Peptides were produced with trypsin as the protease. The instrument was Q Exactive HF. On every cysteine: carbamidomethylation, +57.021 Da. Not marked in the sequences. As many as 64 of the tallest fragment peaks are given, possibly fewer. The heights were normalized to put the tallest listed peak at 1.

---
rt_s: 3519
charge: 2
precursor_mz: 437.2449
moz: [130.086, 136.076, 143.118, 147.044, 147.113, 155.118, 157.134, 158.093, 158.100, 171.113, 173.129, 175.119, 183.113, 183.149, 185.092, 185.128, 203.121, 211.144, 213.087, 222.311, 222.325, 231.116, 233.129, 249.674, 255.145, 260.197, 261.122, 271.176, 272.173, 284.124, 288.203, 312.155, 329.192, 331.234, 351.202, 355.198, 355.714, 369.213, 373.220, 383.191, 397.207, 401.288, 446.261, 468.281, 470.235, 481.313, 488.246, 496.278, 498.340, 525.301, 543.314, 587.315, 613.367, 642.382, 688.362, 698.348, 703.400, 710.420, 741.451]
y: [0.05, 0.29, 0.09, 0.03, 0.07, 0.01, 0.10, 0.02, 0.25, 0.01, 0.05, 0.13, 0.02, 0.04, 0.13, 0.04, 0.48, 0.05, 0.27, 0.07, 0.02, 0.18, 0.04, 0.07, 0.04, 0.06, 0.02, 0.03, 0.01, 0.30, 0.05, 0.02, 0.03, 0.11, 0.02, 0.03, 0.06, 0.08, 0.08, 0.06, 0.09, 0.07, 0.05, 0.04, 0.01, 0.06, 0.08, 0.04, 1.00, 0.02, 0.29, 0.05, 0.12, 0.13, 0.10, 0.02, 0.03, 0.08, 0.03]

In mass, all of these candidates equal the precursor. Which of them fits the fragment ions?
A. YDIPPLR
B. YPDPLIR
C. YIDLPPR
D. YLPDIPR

(B)
Counting the matched b and y ions gives 4 for A, 9 for B, 4 for C and 4 for D.

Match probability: 0.99
Explained peaks: 136.076 = imm. Y, 158.093 = y1-NH3, 175.119 = y1, 233.129 = a2, 249.674 = y4^2, 261.122 = b2, 271.176 = y2-NH3, 288.203 = y2, 355.714 = y6^2, 401.288 = y3, 481.313 = y4-NH3, 498.340 = y4, 613.367 = y5, 710.420 = y6